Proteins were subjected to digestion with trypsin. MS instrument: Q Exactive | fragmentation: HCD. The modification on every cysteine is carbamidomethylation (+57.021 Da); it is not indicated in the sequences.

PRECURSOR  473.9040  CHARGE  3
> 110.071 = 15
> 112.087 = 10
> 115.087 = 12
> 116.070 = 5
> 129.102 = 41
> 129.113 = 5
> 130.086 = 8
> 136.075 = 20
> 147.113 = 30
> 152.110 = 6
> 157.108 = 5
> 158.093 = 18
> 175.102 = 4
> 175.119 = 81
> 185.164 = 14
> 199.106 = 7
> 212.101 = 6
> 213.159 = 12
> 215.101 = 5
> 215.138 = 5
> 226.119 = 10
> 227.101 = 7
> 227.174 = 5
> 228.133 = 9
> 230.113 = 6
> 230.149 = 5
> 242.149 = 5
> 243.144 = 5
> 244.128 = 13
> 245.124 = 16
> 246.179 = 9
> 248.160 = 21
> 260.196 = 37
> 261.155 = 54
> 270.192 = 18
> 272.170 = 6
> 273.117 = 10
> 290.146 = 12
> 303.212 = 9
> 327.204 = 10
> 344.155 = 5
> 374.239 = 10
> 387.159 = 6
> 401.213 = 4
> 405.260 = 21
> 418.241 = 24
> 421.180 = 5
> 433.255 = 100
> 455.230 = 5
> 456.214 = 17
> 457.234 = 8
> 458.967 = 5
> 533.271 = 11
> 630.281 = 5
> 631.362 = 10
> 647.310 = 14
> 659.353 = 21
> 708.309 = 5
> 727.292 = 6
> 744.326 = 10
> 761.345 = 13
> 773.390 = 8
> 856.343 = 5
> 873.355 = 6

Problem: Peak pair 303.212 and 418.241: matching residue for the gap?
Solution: A difference of 115.029 is observed; it matches aspartate (D), residue mass 115.027.

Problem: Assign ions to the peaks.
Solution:
| m/z | ion |
|---|---|
| 147.113 | y1 +K |
| 303.212 | y2 +R |
| 152.110 | y2++ |
| 418.241 | y3 +D |
| 533.271 | y4 +D |
| 647.310 | y5 +N |
| 761.345 | y6 +N |
| 270.192 | b2 +RL |
| 433.255 | b3 +Y |
| 659.353 | b5 +PE |
| 773.390 | b6 +N |
| 129.102 | y1-H2O |
| 130.086 | y1-NH3 |
| 401.213 | y3-NH3 |
| 630.281 | y5-NH3 |
| 744.326 | y6-NH3 |
| 873.355 | y7-NH3 |
| 129.113 | a1 |
| 405.260 | a3 |
| 387.159 | internal-DDR |
| 112.087 | R-NH3 immonium |
| 136.075 | Y immonium |

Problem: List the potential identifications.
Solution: RLYPENNDDRK
Reliability: near certain
Alternative assignments: nothing close